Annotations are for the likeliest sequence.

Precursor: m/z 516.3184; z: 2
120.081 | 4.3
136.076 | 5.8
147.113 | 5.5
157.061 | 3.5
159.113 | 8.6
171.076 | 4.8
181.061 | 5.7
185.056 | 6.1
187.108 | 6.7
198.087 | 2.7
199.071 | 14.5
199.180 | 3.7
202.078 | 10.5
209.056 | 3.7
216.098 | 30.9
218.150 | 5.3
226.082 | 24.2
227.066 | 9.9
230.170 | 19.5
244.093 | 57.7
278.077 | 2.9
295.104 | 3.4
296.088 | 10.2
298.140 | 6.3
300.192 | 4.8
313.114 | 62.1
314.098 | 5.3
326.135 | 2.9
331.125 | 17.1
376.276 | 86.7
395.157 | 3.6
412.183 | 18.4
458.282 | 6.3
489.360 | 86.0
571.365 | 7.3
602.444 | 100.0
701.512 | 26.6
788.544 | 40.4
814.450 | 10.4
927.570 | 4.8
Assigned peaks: y1 +K[+229.1629] at 376.276, y2 +I at 489.360, y3 +L at 602.444, y4 +V at 701.512, y5 +S at 788.544, b2 +NE at 244.093, b3 +S at 331.125, b2-H2O at 226.082, b2-NH3 at 227.066, b3-H2O at 313.114, b3-NH3 at 314.098, b4-H2O at 412.183, a2 at 216.098, SV-CO internal at 159.113, SV internal at 187.108, SVL internal at 300.192, tag ion at 230.170
Likeliest peptide: NESVLIK[+229.1629]
Conf.: confident, 99%
Other contenders: none close
Formula: C43[13C]4H83N10[15N]O14 | Precursor error: -0.3 ppm | Explained intensity: 82% | Cleavages seen: 5 of 6 | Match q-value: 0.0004

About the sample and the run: Species of origin: Chryseobacterium sp. P567. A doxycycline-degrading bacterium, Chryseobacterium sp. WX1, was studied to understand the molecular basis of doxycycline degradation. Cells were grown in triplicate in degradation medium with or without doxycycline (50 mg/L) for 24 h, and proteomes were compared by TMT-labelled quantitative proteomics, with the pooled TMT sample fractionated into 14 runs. Experimental condition: strain: WX1; material: cells; time: 24 h; medium: doxycycline degradation medium. Digested with trypsin. Instrument and fragmentation method: Orbitrap Exploris 480, HCD.